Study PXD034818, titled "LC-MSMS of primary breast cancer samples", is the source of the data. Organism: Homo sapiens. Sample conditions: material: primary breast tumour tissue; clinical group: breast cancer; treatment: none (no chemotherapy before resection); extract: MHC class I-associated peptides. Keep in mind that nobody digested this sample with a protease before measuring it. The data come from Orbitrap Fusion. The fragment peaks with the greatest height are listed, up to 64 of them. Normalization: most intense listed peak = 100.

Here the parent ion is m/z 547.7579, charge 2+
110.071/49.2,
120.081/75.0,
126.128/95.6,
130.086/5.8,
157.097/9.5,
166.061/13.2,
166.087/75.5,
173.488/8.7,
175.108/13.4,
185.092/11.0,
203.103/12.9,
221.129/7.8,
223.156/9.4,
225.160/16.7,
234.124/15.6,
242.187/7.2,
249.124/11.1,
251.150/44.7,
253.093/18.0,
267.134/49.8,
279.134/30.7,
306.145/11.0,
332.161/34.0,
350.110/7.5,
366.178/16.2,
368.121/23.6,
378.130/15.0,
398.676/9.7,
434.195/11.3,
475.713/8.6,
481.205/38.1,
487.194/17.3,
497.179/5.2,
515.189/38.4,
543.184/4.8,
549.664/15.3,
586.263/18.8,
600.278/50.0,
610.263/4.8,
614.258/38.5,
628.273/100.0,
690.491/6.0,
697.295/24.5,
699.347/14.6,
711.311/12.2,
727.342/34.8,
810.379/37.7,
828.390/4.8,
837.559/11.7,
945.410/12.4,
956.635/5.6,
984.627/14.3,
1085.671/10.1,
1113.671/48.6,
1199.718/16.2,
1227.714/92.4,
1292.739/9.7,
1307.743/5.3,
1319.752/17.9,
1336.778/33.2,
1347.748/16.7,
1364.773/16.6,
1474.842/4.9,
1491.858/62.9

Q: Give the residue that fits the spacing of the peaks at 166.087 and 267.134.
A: The spacing comes out at 101.047. That corresponds to threonine (T), residue mass 101.048.

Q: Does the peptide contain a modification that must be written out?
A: Nope.

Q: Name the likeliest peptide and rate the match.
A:
#1 IHDDFVTTF (firm)

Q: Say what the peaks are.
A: b5 = 628.273; y1 = 166.087; immonium F = 120.081; a5 = 600.278; y2 = 267.134; immonium H = 110.071; b2 = 251.150; internal HDDF = 515.189; b4 = 481.205; b7-H2O = 810.379; b6 = 727.342; internal HDD = 368.121; b3 = 366.178; internal DDF = 378.130; a6 = 699.347; y2-H2O = 249.124; a2 = 223.156; b7 = 828.390; b5-H2O = 610.263

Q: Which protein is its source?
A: Adipocyte enhancer-binding protein 1 (AEBP1, Q8IUX7), residues 466 to 474.

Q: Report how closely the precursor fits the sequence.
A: The m/z calculates to 547.7613, so the error is -6.2 ppm.